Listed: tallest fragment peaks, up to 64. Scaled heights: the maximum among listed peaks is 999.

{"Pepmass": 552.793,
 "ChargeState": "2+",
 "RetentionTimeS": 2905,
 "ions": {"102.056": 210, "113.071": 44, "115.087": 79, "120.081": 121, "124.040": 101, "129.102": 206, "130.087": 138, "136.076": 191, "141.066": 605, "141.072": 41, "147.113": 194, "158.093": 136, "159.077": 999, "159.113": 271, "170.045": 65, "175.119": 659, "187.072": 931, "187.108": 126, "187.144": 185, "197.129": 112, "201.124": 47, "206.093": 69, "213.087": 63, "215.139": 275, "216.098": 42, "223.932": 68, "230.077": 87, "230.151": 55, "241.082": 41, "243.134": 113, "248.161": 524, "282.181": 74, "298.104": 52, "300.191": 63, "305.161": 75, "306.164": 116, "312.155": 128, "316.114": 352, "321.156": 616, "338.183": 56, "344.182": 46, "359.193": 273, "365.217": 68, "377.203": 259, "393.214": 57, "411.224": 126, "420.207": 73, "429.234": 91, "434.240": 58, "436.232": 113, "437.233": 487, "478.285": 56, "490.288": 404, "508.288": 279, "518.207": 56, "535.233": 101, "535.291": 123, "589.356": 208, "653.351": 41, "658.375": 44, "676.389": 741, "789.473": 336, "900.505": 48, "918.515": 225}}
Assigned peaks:
ion	m/z
y1 +K	147.11
y2 +T	248.16
y3 +E	377.20
y4 +I	490.29
y5 +V	589.36
y6 +S	676.39
y7 +L	789.47
y8 +E	918.52
b2 +GE	187.07
b3 +E	316.11
y1-H2O	129.10
y1-NH3	130.09
y2-H2O	230.15
y3-H2O	359.19
y6-H2O	658.38
y8-H2O	900.51
b3-H2O	298.10
a2	159.08
internal-SV-CO	159.11
internal-SV	187.11
internal-LS	201.12
internal-EL-CO	215.14
internal-EL	243.13
internal-LSV-H2O	282.18
internal-LSV	300.19
internal-IET	344.18
internal-ELSV	429.23
immonium E	102.06
Match: GEELSVIETK
Match confidence: almost certain
PTMs: none
Calculated monoisotopic mass: 1103.5710 Da
Matched intensity: 58%
Neutral mass: 1103.571 Da
Order taken from the database: G1-E2

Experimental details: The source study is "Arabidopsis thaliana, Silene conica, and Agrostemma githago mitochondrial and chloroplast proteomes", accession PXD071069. Sample details: organism: Arabidopsis thaliana; strain: Col-0; material: purified chloroplasts from rosette leaves; time: about 9 weeks after sowing; medium: potting mix, short day (10 h light); extract: PreOmics iST lysis, S-trap tryptic digest. The peptides come from proteins digested with trypsin. Precursors were fragmented using HCD; instrument: Q Exactive HF.